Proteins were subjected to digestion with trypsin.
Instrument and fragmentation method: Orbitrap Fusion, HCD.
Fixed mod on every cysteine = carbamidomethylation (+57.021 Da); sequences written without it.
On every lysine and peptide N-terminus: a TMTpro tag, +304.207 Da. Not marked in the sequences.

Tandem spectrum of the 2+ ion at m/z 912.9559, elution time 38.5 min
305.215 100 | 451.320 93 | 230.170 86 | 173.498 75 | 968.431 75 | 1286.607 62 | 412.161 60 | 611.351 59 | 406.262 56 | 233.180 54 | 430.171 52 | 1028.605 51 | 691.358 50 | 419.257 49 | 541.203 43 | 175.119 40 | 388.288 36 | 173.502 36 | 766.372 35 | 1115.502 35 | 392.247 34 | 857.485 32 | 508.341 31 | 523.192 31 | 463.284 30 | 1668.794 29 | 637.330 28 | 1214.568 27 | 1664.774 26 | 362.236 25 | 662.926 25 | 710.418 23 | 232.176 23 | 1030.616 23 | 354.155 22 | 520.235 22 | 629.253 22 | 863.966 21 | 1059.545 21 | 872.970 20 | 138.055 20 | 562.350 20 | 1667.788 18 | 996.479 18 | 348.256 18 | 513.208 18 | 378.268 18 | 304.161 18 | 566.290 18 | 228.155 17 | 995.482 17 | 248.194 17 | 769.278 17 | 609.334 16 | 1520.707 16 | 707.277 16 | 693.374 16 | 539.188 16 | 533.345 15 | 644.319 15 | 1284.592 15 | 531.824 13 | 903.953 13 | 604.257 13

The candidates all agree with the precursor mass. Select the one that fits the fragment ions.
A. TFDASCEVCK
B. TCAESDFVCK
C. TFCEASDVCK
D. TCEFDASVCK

B; TCAESDFVCK.

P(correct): 99%
Marked peaks: 305.215 -> intact tag; 451.320 -> y(1); 968.431 -> b(6); 611.351 -> y(2); 406.262 -> b(1); 766.372 -> b(4); 1115.502 -> b(7); 857.485 -> y(4); 637.330 -> b(3); 1214.568 -> b(8); 710.418 -> y(3); 1059.545 -> y(6); 378.268 -> a(1); 566.290 -> b(2); 609.334 -> a(3); 903.953 -> prec-H2O^2